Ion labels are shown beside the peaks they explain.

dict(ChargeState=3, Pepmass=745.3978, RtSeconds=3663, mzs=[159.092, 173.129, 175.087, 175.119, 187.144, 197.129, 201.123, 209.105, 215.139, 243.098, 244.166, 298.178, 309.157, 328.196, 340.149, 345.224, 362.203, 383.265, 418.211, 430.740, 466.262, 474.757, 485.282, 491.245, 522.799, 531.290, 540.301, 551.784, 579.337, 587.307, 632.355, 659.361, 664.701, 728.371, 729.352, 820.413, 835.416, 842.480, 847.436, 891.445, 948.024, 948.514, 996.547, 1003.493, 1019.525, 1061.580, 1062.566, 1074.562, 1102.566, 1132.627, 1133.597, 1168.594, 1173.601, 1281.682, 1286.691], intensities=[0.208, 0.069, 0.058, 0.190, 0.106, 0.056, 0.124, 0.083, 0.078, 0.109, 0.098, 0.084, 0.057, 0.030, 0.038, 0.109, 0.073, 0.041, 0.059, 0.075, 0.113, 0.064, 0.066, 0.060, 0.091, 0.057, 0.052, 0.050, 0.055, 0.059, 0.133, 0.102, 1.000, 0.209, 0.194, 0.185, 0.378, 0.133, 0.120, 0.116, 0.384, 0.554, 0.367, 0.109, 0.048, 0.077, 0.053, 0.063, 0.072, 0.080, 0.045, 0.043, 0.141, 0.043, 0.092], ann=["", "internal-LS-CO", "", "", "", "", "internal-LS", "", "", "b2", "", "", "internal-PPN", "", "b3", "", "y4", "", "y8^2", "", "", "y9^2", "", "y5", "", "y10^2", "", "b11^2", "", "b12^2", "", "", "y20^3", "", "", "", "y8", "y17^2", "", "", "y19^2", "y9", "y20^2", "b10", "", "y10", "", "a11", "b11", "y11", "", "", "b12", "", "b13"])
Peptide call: (ac)-AEPPNPARGAVALLSEKEASGK
Estimated confidence: 0.90
Could also be: n/a
Formula: C96H160N28O33
Precursor error: +0.6 ppm
Cleavages seen: 10 of 21
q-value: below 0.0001
From protein: Round spermatid basic protein 1-like (Rsbn1l, D3Z0K6)
Taxon: Mus musculus
Measured neutral mass: 2233.172 Da
Stretches of unproven order: A1-E2, P4-N5, P6-A10, S15-K17, A19-K22

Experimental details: The sample was prepared from Mus musculus. Recorded for this sample: material: nuclear extract; extract: GFP-trap immunoprecipitate. The enzyme used for digestion was trypsin. Acquired on Q Exactive HF-X with HCD.